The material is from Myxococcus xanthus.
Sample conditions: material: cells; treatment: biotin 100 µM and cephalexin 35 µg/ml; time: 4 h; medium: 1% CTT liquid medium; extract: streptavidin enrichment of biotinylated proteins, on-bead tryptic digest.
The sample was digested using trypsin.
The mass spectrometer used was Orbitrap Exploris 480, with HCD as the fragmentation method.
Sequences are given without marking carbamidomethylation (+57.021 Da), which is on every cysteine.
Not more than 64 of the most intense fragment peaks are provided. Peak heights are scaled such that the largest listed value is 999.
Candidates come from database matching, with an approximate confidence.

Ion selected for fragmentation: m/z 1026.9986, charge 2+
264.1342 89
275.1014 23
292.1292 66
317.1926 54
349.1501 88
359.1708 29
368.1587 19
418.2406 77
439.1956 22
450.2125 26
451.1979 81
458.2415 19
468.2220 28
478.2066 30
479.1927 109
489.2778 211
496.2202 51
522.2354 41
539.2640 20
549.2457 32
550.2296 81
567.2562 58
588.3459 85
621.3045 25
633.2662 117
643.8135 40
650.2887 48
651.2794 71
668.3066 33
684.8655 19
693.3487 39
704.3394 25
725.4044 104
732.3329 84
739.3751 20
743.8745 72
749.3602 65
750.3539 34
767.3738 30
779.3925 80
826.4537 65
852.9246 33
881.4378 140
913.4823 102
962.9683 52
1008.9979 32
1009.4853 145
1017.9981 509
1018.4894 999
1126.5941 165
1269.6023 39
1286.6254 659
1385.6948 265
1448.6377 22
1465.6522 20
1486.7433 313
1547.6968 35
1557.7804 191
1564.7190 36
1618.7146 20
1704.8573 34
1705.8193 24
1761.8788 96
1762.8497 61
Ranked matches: {"QYGFATVCVNSTHVATAAR": "confident"}
Elemental formula: C88H137N27O28S
Calculated mass: 2051.9847 Da
Share of listed intensity explained: 88%
Bond coverage: 15 of 18
Source protein: Deoxyribose-phosphate aldolase (deoC, A0A7Y4IIG1)
Organism: Myxococcus xanthus
Stretches of unproven order: V9-N10, A17-R19
Fragment matches: {"y3 +AAR": 317.1926, "y4 +T": 418.2406, "y5 +A": 489.2778, "y6 +V": 588.3459, "y7 +H": 725.4044, "y8 +T": 826.4537, "y9 +S": 913.4823, "y11 +VN": 1126.5941, "y12 +C": 1286.6254, "y12²⁺": 643.8135, "y13 +V": 1385.6948, "y13²⁺": 693.3487, "y14 +T": 1486.7433, "y14²⁺": 743.8745, "y15 +A": 1557.7804, "y15²⁺": 779.3925, "y16 +F": 1704.8573, "y16²⁺": 852.9246, "y17 +G": 1761.8788, "y17²⁺": 881.4378, "y18²⁺ +Y": 962.9683, "b2 +QY": 292.1292, "b3 +G": 349.1501, "b4 +F": 496.2202, "b5 +A": 567.2562, "b6 +T": 668.3066, "b7 +V": 767.3738, "b13": 1465.6522, "b14 +V": 1564.7190, "y12-NH3": 1269.6023, "b2-NH3": 275.1014, "b4-H2O": 478.2066, "b4-NH3": 479.1927, "b5-H2O": 549.2457, "b5-NH3": 550.2296, "b6-H2O": 650.2887, "b6-NH3": 651.2794, "b7-H2O": 749.3602, "b13-NH3": 1448.6377, "b14-NH3": 1547.6968, "a2": 264.1342, "a4": 468.2220, "a5": 539.2640, "a7": 739.3751, "prec-H2O²⁺": 1017.9981, "prec-NH3²⁺": 1018.4894, "int(YGF)": 368.1587, "int(YGFA)": 439.1956}